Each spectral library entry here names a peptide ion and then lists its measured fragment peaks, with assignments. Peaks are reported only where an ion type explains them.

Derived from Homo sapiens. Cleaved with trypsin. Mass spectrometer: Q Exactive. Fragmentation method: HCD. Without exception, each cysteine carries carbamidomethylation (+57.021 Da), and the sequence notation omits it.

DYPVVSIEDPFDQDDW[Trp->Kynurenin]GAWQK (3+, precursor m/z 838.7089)
1) 120.08=311 = F immonium
2) 129.10=108 = y1-H2O
3) 130.09=126 = y1-NH3
4) 136.08=179 = Y immonium
5) 147.11=200 = y1
6) 159.09=156 = W immonium
7) 169.13=479 = int. PV-CO
8) 173.13=230 = int. SI-CO
9) 197.13=641 = int. PV
10) 201.12=149 = int. SI
11) 217.13=210 = int. PF-CO
12) 244.09=114 = int. DQ
13) 245.13=113 = int. PF
14) 251.10=1000 = a2
15) 257.16=134 = y2-H2O
16) 258.14=228 = y2-NH3
17) 275.17=217 = y2
18) 279.10=273 = b2
19) 296.20=426 = int. PVV
20) 315.14=121 = int. WQ
21) 360.15=418 = int. DPF
22) 376.15=427 = b3
23) 383.23=190 = int. PVVS
24) 445.19=103 = int. SIED
25) 447.22=75 = a4
26) 461.25=365 = y3
27) 475.18=109 = int. DPFD
28) 475.22=278 = b4
29) 488.21=86 = int. PFDQ
30) 496.31=80 = int. PVVSI
31) 532.29=126 = y4
32) 546.29=95 = a5
33) 574.29=160 = b5
34) 589.31=376 = y5
35) 603.24=143 = int. PFDQD
36) 625.35=144 = int. PVVSIE
37) 718.26=131 = int. PFDQDD
38) 739.82=114 = y12-H2O²⁺
39) 748.82=256 = y12²⁺
40) 762.36=77 = y6-NH3
41) 779.38=253 = y6
42) 894.41=272 = y7
43) 991.42=110 = y8-H2O
44) 1009.43=383 = y8
45) 1119.48=80 = y9-H2O
46) 1120.47=192 = y9-NH3
47) 1137.49=201 = y9
48) 1234.51=109 = y10-H2O
49) 1235.50=114 = y10-NH3
50) 1252.52=417 = y10
51) 1399.59=95 = y11
52) 1496.64=238 = y12
53) 1611.67=70 = y13
Posterior probability: 0.90